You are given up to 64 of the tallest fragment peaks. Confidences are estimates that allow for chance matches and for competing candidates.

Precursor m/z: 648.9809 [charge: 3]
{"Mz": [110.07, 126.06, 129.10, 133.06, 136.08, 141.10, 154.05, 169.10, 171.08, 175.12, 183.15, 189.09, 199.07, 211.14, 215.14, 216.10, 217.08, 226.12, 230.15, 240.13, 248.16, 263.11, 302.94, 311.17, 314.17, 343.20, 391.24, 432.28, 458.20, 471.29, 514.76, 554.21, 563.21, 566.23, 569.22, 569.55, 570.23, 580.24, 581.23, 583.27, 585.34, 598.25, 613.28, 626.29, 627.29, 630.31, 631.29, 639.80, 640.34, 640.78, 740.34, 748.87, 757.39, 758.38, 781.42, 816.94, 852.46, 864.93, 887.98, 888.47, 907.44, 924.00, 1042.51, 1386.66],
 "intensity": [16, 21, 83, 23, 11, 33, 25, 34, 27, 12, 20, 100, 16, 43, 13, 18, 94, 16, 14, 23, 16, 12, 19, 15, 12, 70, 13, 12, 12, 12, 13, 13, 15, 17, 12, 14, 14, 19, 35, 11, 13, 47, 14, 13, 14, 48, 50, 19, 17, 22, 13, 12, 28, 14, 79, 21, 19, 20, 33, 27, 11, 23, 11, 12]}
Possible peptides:
* SESQGNATKNDDLNKPIN (90%)
Mods: none
Molecular formula: C78H129N25O33
Calculated mass: 1943.9185 Da
Mass error: +1.2 ppm
Bonds covered: 7 of 17
Protein: Sister chromatid cohesion protein PDS5 homolog A (PDS5A, Q29RF7)
Position in protein: 1276-1293
Observed mass: 1943.921 Da
Termini: one end was not made by the enzyme
Order not fixed by the main ion series: S1-E2, S3-Q4, G5-K9, N10-L13, P16-I17
Assignments: 189.09 (a2+), 217.08 (b2+), 343.20 (y3+), 757.39 (y14++), 133.06 (y1+), 864.93 (y16++), 199.07 (b2-H2O+), 585.34 (y5+), 748.87 (y14-NH3++), 471.29 (y4+), 1042.51 (y9+)

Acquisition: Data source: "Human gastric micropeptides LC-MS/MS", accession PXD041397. The origin of the sample is Homo sapiens. The peptides come from proteins digested with trypsin. MS used: Orbitrap Fusion Lumos.